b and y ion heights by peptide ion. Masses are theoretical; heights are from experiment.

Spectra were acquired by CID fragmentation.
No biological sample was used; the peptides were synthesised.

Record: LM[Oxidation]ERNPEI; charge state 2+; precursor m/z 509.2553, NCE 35
261.127,3% = b2
358.197,8% = y3
379.196,4% = y6++
390.169,1% = b3
443.708,100% = b7++
452.713,7% = y7++
472.240,2% = y4
546.270,2% = b4
628.341,2% = y5
660.313,12% = b5
757.384,11% = y6
886.409,6% = b7

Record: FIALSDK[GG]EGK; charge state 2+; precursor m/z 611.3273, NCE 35
204.134,4% = y2
261.160,34% = b2
332.197,37% = b3
333.177,8% = y3
389.190,2% = y6++
445.281,11% = b4
481.251,32% = y8++
532.313,4% = b5
538.275,6% = b9++
575.315,13% = y4
647.340,5% = b6
690.342,18% = y5
777.374,76% = y6
889.478,4% = b7
890.458,37% = y7
961.495,100% = y8
1018.520,8% = b8
1075.542,4% = b9

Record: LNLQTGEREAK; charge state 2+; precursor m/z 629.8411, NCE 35
218.150,21% = y2
228.134,40% = b2
341.218,19% = b3
347.193,3% = y3
395.706,2% = y7++
456.749,2% = b8++
459.736,9% = y8++
469.277,7% = b4
503.294,36% = y4
516.278,93% = y9++
521.270,6% = b9++
556.788,11% = b10++
570.325,5% = b5
573.299,58% = y10++
689.358,55% = y6
756.389,5% = b7
790.405,100% = y7
912.490,9% = b8
918.464,45% = y8
1031.548,30% = y9
1041.532,78% = b9
1112.569,45% = b10
1145.591,2% = y10

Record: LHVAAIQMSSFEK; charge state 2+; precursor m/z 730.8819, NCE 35
251.150,38% = b2
276.155,4% = y2
350.219,38% = b3
364.668,1% = y6++
367.221,2% = b7++
421.256,12% = b4
423.224,7% = y3
476.258,2% = b9++
485.239,7% = y8++
492.293,33% = b5
510.256,32% = y4
519.774,2% = b10++
520.758,1% = y9++
556.276,4% = y10++
593.308,1% = b11++
597.288,17% = y5
605.377,33% = b6
657.829,2% = b12++
674.340,33% = y12++
856.387,31% = y7
864.476,16% = b8
951.508,26% = b9
969.471,38% = y8
1038.540,7% = b10
1040.508,44% = y9
1111.545,89% = y10
1185.609,5% = b11
1210.614,100% = y11
1314.651,14% = b12

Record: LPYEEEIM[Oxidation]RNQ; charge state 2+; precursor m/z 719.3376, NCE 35
211.144,4% = b2
261.119,11% = y2
374.207,9% = b3
417.220,31% = y3
468.216,2% = y7++
503.250,19% = b4
564.256,37% = y4
589.282,22% = b9++
614.269,37% = y9++
632.293,24% = b5
646.303,72% = b10++
662.796,100% = y10++
677.340,28% = y5
761.335,20% = b6
806.383,28% = y6
874.419,17% = b7
935.425,33% = y7
1021.455,11% = b8
1064.468,28% = y8
1177.556,11% = b9
1227.531,20% = y9
1291.599,13% = b10